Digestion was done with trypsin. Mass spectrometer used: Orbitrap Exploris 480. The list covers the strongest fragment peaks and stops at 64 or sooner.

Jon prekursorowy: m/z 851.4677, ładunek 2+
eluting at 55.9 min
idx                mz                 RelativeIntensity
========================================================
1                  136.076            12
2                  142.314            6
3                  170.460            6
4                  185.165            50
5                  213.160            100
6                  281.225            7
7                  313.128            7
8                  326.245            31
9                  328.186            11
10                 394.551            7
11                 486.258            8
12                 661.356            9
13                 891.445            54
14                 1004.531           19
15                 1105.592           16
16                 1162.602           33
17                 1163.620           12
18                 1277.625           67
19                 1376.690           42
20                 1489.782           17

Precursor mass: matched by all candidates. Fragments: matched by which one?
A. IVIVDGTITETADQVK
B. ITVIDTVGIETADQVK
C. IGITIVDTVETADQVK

The answer is A. The number of matched b and y ions is 9 for A, 1 for B and 1 for C.

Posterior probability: 99%
Assignments: a(2)+ 185.165 | b(2)+ 213.160 | b(3)+ 326.245 | IVD internal 328.186 | y(6)+ 661.356 | y(8)+ 891.445 | y(9)+ 1004.531 | y(11)+ 1162.602 | y(12)+ 1277.625 | y(13)+ 1376.690 | y(14)+ 1489.782